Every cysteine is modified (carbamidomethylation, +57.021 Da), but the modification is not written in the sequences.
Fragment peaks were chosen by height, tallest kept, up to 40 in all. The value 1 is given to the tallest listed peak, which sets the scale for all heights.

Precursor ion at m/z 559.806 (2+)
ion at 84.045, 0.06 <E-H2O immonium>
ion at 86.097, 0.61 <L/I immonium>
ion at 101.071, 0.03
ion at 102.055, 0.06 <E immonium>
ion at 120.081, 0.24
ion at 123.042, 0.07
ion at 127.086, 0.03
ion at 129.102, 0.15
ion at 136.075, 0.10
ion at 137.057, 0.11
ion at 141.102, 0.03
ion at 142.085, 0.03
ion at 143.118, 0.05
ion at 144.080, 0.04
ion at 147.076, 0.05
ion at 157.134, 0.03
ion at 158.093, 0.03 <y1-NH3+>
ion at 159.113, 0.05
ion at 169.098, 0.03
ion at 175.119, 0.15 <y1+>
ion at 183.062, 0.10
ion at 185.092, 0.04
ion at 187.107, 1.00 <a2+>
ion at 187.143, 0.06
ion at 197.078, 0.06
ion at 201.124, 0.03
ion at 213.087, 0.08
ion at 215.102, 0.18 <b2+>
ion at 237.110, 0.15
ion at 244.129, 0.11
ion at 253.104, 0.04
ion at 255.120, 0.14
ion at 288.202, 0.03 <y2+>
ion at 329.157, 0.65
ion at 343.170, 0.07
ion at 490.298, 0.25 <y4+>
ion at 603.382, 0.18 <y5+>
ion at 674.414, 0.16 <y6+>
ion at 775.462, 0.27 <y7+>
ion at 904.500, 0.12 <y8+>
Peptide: DVETAITTLR (0.99)
Chemical formula: C47H83N13O18 | Share of listed intensity explained: 55% | Protein: Large ribosomal subunit protein uL22 (rplV, A0A521G4S6) | Precursor neutral mass: 1117.597 Da

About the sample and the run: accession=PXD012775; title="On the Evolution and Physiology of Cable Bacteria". Source organism: Candidatus Electronema. Recorded for this sample: material: freshwater sediment enrichment lysate. The protease used was trypsin. Which instrument? Q Exactive. Charge deconvolution was applied to those fragments whose charge was readable.